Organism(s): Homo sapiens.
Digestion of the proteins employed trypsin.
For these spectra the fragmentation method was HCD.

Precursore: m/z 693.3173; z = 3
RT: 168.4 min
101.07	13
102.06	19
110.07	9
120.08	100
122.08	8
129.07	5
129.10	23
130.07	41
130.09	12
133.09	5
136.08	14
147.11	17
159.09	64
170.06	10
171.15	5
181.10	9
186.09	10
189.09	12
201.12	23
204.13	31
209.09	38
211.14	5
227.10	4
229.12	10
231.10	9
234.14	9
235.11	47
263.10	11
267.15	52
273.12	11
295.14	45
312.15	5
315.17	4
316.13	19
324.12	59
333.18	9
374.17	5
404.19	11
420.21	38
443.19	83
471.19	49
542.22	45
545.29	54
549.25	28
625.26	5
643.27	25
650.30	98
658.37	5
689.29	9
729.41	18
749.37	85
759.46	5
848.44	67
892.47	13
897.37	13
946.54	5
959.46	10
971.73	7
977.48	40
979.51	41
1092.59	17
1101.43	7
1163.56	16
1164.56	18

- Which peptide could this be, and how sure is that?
  (pyro)-QPDFATSGQWEVVTESEGK
Match confidence: near certain, 99%
Other possibilities: -

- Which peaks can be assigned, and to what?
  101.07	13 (imm Q)
102.06	19 (imm E)
110.07	9 (?)
120.08	100 (imm F)
122.08	8 (?)
129.07	5 (?)
129.10	23 (y(1)-18)
130.07	41 (?)
130.09	12 (y(1)-17)
133.09	5 (?)
136.08	14 (?)
147.11	17 (y(1))
159.09	64 (imm W)
170.06	10 (?)
171.15	5 (?)
181.10	9 (a(2))
186.09	10 (int. GQ)
189.09	12 (int. TS)
201.12	23 (int. VT)
204.13	31 (y(2))
209.09	38 (b(2))
211.14	5 (?)
227.10	4 (?)
229.12	10 (int. EV)
231.10	9 (int. TE)
234.14	9 (?)
235.11	47 (int. DF-28)
263.10	11 (int. DF)
267.15	52 (?)
273.12	11 (int. SGQ)
295.14	45 (?)
312.15	5 (?)
315.17	4 (y(3)-18)
316.13	19 (int. WE)
324.12	59 (b(3))
333.18	9 (y(3))
374.17	5 (int. TSGQ)
404.19	11 (?)
420.21	38 (y(4))
443.19	83 (a(4))
471.19	49 (b(4))
542.22	45 (b(5))
545.29	54 (?)
549.25	28 (y(5))
625.26	5 (b(6)-18)
643.27	25 (b(6))
650.30	98 (y(6))
658.37	5 (?)
689.29	9 (?)
729.41	18 (?)
749.37	85 (y(7))
759.46	5 (?)
848.44	67 (y(8))
892.47	13 (?)
897.37	13 (b(9)-18)
946.54	5 (?)
959.46	10 (?)
971.73	7 (?)
977.48	40 (y(9))
979.51	41 (?)
1092.59	17 (?)
1101.43	7 (?)
1163.56	16 (y(10))
1164.56	18 (y(10) isotope)

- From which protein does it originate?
  Flavin-containing monooxygenase 5 (FMO5, P49326), residues 117 to 135.

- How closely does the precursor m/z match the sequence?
  m/z calculated: 693.3165. Resulting error: +1.2 ppm.